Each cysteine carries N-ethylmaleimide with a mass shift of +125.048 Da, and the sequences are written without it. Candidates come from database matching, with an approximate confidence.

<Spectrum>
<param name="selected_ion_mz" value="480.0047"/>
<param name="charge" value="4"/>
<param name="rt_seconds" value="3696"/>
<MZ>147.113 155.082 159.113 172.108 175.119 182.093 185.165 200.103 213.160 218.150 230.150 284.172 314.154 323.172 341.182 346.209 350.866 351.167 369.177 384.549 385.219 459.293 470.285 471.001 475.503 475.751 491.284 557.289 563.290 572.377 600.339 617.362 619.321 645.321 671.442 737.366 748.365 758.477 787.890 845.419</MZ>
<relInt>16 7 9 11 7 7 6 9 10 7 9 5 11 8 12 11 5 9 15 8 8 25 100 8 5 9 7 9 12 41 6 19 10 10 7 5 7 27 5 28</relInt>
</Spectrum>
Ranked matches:
1. TKLTFRPHSTESFTHK [99%]
Mods: none | Calculated monoisotopic mass: 1915.9904 Da | Precursor mass error: -0.4 ppm | Intensity explained: 19% | Backbone bonds with an ion: 9 of 15 | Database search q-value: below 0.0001 | From protein: Another transcription unit protein (Atu, Q94546) | Species: Drosophila melanogaster | Stretches of unproven order: T1-K2, F5-H8, S9-T10, S12-F13
Peak identities: 147.113 y1; 284.172 y2; 385.219 y3; 619.321 y5; 748.365 y6; 737.366 y12++; 787.890 y13++; 563.290 y14+++; 230.150 b2; 491.284 b8++; 475.503 p-H2O++++; 475.751 p-NH3++++
Another precursor seems to contribute: QASVIIQAK/2 at m/z 479.29, with 200.103 b2; 218.150 y2; 346.209 y3; 459.293 y4; 572.377 y5; 671.442 y6; 758.477 y7

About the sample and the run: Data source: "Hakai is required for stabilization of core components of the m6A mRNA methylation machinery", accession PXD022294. Biological source: Drosophila melanogaster. Sample conditions: strain: S2R+; material: cells; genotype: control knockdown (lacZ dsRNA). enzyme=trypsin. Recorded with HCD fragmentation (instrument: Q Exactive Plus).